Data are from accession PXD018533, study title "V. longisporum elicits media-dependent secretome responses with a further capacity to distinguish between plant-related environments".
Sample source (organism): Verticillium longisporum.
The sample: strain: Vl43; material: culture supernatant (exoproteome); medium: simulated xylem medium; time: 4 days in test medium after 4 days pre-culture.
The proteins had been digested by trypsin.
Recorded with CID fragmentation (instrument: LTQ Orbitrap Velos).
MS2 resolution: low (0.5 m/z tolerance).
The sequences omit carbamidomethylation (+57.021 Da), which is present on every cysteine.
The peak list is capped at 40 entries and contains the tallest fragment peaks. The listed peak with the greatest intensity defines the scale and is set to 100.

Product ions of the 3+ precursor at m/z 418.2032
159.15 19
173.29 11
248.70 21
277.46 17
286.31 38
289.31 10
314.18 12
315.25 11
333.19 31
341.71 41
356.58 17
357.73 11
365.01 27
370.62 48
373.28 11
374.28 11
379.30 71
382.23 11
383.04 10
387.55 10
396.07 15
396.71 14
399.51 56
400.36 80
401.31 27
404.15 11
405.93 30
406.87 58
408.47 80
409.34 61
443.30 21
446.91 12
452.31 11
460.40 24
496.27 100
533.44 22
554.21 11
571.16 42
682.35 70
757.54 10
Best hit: KANEQWYEGK
Confidence in the match: 0.99
Modified residues: none
Calculated mass: 1251.5884 Da
Error: -0.5 ppm
Intensity explained: 43%
Bond coverage: 5 of 9
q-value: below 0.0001
Peak labels: [(333.19, "y3"), (496.27, "y4"), (248.70, "y4++"), (682.35, "y5"), (341.71, "y5++"), (405.93, "y6++"), (314.18, "b3"), (443.30, "b4"), (571.16, "b5"), (379.30, "b6++"), (396.71, "y6-H2O++"), (286.31, "b5++ or a3"), (159.15, "imm. W")]